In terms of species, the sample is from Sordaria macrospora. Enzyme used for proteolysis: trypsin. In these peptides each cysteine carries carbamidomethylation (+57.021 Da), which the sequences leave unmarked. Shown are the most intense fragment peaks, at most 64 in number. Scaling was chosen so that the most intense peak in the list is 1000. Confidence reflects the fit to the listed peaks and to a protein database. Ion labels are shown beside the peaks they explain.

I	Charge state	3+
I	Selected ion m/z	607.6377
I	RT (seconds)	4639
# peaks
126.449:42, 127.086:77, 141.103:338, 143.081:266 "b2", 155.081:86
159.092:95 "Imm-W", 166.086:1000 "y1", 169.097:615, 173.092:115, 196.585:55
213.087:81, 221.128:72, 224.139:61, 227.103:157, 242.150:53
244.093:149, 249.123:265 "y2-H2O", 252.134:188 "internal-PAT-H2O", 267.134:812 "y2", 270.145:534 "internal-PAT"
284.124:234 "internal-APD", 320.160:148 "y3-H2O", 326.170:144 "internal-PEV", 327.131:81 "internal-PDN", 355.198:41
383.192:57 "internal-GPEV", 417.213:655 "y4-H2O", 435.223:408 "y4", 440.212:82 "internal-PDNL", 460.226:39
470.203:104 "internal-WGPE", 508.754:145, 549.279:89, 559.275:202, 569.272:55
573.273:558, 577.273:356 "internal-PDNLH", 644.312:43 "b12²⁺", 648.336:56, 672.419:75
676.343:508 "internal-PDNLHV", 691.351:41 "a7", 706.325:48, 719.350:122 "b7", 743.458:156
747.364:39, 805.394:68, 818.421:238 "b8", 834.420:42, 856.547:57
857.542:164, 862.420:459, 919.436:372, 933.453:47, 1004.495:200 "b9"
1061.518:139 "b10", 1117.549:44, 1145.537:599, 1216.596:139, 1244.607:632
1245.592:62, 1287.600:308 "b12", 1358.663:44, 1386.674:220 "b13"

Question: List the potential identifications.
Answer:
1. AAPDNLHVWGPEVPATF - 0.99

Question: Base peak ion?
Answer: m/z 166.086 = y1; the last residue (F), charge 1+.

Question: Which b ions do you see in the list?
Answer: b2, b7, b8, b9, b10, b12 and b13.